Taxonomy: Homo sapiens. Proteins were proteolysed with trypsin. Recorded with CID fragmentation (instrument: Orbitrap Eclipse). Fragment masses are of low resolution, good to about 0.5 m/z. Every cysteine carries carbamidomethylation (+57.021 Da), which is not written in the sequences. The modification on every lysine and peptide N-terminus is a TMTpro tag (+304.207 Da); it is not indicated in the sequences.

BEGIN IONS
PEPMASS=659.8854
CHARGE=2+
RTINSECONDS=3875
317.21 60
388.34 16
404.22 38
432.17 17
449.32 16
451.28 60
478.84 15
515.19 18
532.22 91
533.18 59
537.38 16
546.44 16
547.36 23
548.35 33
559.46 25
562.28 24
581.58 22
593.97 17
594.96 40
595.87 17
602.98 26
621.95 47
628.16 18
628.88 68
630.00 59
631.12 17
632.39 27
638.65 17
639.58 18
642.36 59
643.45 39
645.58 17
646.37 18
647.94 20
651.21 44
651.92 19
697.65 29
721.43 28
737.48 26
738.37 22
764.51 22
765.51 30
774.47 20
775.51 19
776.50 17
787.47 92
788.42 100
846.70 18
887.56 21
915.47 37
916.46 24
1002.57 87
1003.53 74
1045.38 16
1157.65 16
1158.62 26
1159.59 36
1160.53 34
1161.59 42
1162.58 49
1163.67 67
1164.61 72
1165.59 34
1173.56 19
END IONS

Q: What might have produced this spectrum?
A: VQELLDAAR
Posterior probability: 95%

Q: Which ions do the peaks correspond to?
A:
787.47,y7
532.22,b2
1002.57,b6
317.21,y3
651.21,prec-H2O++
404.22,b1
915.47,y8
916.46,y8 isotope
887.56,b5
774.47,b4
432.17,y4

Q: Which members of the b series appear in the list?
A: b1, b2, b4, b5 and b6.

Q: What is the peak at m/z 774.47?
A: The annotation at m/z 774.47 is b4, which stands for the first 4 residues (VQEL), charge 1+.

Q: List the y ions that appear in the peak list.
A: y3, y4, y7 and y8.

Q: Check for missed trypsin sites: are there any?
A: No, none.